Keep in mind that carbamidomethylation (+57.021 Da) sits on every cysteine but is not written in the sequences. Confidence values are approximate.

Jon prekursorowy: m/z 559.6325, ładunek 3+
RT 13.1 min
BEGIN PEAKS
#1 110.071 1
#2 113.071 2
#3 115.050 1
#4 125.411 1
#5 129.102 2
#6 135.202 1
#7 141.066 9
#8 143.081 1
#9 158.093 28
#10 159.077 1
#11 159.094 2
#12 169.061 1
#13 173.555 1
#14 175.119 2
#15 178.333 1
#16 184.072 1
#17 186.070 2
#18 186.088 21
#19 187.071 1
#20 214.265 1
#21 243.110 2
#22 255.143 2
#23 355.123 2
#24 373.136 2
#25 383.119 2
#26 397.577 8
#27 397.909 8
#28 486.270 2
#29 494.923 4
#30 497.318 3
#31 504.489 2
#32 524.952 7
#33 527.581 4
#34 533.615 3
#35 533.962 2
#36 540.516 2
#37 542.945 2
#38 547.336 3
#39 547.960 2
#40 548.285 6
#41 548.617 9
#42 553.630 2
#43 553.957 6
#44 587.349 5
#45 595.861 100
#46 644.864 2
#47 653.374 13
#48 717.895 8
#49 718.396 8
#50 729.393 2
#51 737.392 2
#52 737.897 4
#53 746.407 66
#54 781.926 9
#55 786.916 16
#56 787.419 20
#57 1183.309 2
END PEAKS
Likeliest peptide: NAGEDPGLARQAPKPR (confidence 99%)
Formula: C70H117N25O23
Error: +0.2 ppm
Intensity explained: 69%
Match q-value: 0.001
Protein's organism: Homo sapiens
Specificity: one end was not made by the enzyme
Order taken from the database: G7-A12, P13-P15
Peak labels:
BEGIN PEAKS
#1 110.071 1 <unknown>
#2 113.071 2 <unknown>
#3 115.050 1 <unknown>
#4 125.411 1 <unknown>
#5 129.102 2 <unknown>
#6 135.202 1 <unknown>
#7 141.066 9 <unknown>
#8 143.081 1 <unknown>
#9 158.093 28 <a2>
#10 159.077 1 <internal GE-CO>
#11 159.094 2 <a2 M+1>
#12 169.061 1 <b2-NH3>
#13 173.555 1 <unknown>
#14 175.119 2 <y1>
#15 178.333 1 <unknown>
#16 184.072 1 <unknown>
#17 186.070 2 <unknown>
#18 186.088 21 <b2>
#19 187.071 1 <internal GE>
#20 214.265 1 <unknown>
#21 243.110 2 <b3>
#22 255.143 2 <y2-NH3>
#23 355.123 2 <b4-NH3>
#24 373.136 2 <internal AGED>
#25 383.119 2 <unknown>
#26 397.577 8 <unknown>
#27 397.909 8 <unknown>
#28 486.270 2 <unknown>
#29 494.923 4 <unknown>
#30 497.318 3 <y4>
#31 504.489 2 <unknown>
#32 524.952 7 <unknown>
#33 527.581 4 <unknown>
#34 533.615 3 <unknown>
#35 533.962 2 <unknown>
#36 540.516 2 <unknown>
#37 542.945 2 <unknown>
#38 547.336 3 <y10(2+)>
#39 547.960 2 <unknown>
#40 548.285 6 <unknown>
#41 548.617 9 <unknown>
#42 553.630 2 <prec-H2O(3+)>
#43 553.957 6 <prec-NH3(3+)>
#44 587.349 5 <y11-NH3(2+)>
#45 595.861 100 <y11(2+)>
#46 644.864 2 <y12-NH3(2+)>
#47 653.374 13 <y12(2+)>
#48 717.895 8 <y13(2+)>
#49 718.396 8 <y13(2+) M+1>
#50 729.393 2 <unknown>
#51 737.392 2 <unknown>
#52 737.897 4 <y14-NH3(2+)>
#53 746.407 66 <y14(2+)>
#54 781.926 9 <y15(2+)>
#55 786.916 16 <unknown>
#56 787.419 20 <unknown>
#57 1183.309 2 <unknown>
END PEAKS

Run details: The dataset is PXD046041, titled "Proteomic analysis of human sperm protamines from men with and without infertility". Taxon: Homo sapiens. Sample details: material: sperm; extract: acid-extracted protamines, gel bands of protamine 1 and 2. Digestion was done with trypsin. The instrument in this experiment was Orbitrap Fusion Lumos.